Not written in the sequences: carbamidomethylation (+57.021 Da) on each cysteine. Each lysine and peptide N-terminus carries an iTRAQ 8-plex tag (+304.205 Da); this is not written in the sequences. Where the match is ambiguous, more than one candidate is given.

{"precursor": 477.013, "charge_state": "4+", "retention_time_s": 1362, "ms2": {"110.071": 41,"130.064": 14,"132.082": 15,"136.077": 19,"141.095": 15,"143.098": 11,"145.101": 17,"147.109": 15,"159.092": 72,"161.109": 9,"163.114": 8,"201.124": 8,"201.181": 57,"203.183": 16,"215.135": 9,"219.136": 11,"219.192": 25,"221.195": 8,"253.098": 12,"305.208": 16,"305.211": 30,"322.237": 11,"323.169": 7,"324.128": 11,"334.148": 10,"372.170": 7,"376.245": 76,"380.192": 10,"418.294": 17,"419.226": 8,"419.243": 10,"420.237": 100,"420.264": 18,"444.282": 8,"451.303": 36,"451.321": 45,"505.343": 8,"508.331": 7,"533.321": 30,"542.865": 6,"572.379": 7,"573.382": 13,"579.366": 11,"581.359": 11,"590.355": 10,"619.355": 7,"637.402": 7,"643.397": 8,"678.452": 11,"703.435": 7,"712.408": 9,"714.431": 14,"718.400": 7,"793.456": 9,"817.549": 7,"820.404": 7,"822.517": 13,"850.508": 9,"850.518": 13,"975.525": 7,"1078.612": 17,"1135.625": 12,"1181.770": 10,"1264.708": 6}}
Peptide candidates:
  DIANWAHDVGAK - 99%
Theoretical neutral mass: 1904.0366 Da
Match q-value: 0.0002
Identified fragments: y1 451.321 | y3 579.366 | y4 678.452 | y5 793.456 | b1 420.237 | b2 533.321 | b4 718.400 | b6 975.525 | internal-AHD 324.128 | immonium H 110.071 | immonium W 159.092 | tag ion 305.211

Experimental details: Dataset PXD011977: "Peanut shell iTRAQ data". Organism: Arachis hypogaea. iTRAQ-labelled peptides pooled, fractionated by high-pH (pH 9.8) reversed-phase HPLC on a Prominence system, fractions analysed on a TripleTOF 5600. Conditions of this sample: run type: fraction series; material: shell; extract: high-pH reversed-phase peptide fraction; itraq channels: mixed treatment conditions. Digestion was done with trypsin. The data come from TripleTOF 5600.